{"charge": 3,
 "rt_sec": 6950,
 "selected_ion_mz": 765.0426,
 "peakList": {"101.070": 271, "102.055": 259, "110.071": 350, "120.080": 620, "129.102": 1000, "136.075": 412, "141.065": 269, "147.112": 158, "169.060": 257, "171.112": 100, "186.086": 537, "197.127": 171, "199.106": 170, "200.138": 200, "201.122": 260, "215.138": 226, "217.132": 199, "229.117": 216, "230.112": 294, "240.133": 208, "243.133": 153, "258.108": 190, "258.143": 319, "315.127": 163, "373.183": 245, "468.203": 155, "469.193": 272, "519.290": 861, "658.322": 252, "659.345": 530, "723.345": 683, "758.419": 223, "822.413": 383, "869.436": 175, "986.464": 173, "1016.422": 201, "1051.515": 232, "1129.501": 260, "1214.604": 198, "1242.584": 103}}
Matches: {"ANTDEEARELLTQVGM[Oxidation]PFQK": 0.90}
Formula: C97H157N27O35S | Monoisotopic mass: 2292.1056 Da | Mass error: +0.2 ppm | Intensity explained: 60% | Organism: Bacillus subtilis | Neutral mass: 2292.106 Da | Order not fixed by the main ion series: A1-N2, T3-E9, T12-Q13, G15-M16, P17-Q19
Matched peaks: imm(Q) at 101.070, imm(E) at 102.055, imm(F) at 120.080, y1-H2O at 129.102, y1 at 147.112, b2-NH3 at 169.060, b2 at 186.086, y2-NH3 at 258.143, internal PFQ at 373.183, y4 at 519.290, y6-CH4SO at 659.345, y6 at 723.345, y7-CH4SO at 758.419, y7 at 822.413, b9 at 1016.422, y9 at 1051.515, b10 at 1129.501, b11 at 1242.584

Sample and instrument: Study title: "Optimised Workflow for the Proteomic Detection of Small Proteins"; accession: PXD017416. Species sampled: Bacillus subtilis subsp. subtilis str. 168. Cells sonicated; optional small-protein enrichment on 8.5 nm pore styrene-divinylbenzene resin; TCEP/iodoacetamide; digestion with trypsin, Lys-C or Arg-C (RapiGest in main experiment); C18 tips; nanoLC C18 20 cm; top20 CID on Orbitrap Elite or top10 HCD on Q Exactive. Sample details: strain: 168 trp+; material: cells (intracellular proteins); extract: Lys-C digest; method: Q Exactive, HCD. The protein sample was treated with trypsin for digestion. Method used for fragmentation: HCD.